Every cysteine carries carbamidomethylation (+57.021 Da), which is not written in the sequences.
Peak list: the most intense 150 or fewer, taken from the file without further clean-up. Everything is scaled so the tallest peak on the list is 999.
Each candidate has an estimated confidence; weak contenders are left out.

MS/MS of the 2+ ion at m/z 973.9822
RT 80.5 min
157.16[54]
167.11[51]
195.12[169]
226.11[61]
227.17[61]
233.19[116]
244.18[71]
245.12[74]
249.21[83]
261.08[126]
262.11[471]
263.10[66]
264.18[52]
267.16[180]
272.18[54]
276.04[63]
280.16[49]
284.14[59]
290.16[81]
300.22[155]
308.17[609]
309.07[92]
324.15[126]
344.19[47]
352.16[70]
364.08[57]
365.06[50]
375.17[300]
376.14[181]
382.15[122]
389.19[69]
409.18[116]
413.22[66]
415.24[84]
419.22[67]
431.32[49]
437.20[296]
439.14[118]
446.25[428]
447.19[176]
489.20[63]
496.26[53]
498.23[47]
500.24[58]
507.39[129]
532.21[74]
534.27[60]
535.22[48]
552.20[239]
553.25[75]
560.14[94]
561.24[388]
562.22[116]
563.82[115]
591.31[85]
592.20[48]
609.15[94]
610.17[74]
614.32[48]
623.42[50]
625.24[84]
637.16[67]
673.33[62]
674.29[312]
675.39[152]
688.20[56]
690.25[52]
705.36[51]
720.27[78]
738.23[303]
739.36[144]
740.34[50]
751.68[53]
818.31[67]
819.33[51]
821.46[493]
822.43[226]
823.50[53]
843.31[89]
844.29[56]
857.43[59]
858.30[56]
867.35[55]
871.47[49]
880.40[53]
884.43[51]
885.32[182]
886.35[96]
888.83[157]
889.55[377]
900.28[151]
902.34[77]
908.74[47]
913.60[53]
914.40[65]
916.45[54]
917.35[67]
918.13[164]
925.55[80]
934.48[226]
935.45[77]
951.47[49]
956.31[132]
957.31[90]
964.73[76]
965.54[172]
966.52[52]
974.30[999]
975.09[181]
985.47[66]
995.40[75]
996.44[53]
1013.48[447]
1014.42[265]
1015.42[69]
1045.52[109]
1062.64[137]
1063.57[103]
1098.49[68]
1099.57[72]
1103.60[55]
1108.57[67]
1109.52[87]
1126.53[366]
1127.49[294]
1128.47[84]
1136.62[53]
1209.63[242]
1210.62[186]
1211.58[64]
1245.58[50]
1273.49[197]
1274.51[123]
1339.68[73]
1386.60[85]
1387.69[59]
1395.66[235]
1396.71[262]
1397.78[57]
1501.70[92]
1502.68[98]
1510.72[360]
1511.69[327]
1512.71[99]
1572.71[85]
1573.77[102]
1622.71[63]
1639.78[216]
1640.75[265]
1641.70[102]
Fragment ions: 262.11 y2 +DK, 375.17 y3 +L, 446.25 y4 +A, 561.24 y5 +D, 674.29 y6 +L, 821.46 y7 +F, 934.48 y8 +I, 1062.64 y9 +Q, 1209.63 y10 +F, 1395.66 y12 +GE, 1510.72 y13 +N[+0.9840], 1639.78 y14 +E, 308.17 b3 +IGH, 437.20 b4 +E, 552.20 b5 +N[+0.9840], 609.15 b6 +G, 738.23 b7 +E, 885.32 b8 +F, 1013.48 b9 +Q, 1126.53 b10 +I, 1273.49 b11 +F, 1386.60 b12 +L, 1501.70 b13 +D, 1572.71 b14 +A, 245.12 y2-NH3, 916.45 y8-H2O, 1045.52 y9-NH3, 1622.71 y14-NH3, 290.16 b3-H2O, 419.22 b4-H2O, 534.27 b5-H2O, 591.31 b6-H2O, 720.27 b7-H2O, 867.35 b8-H2O, 995.40 b9-H2O, 498.23 b9-H2O²⁺, 280.16 a3, 409.18 a4, 447.19 y4+i, 553.25 b5+i, 562.22 y5+i, 675.39 y6+i, 739.36 b7+i, 822.43 y7+i, 886.35 b8+i, 935.45 y8+i, 1014.42 b9+i, 1063.57 y9+i, 1127.49 b10+i, 1210.62 y10+i, 1274.51 b11+i, 1387.69 b12+i, 1502.68 b13+i, 1511.69 y13+i, 1573.77 b14+i, 1640.75 y14+i
Rank 1: IGHEN[+0.9840]GEFQIFLDALDK
Confidence: 99%
Modified residues: deamidation on N5; Calculated mass: 1945.9422 Da; Precursor error: +3.9 ppm; Explained intensity: 55%; Backbone bonds with an ion: 13 of 16; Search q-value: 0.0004; Protein match: Carbonic anhydrase 3 (CA3, P07451); Location: 149-165; Protein's organism: Homo sapiens; Precursor neutral mass: 1945.950 Da; Residues the ladder does not order: I1-H3, D16-K17

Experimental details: Sample species: Homo sapiens. Recorded for this sample: material: skeletal muscle biopsy; clinical group: healthy (no neuromuscular disorder); extract: whole tissue protein lysate, tryptic digest. Proteolysis: trypsin. Which instrument and fragmentation? Orbitrap Fusion Lumos and HCD. MS2 resolution: low (0.5 m/z tolerance).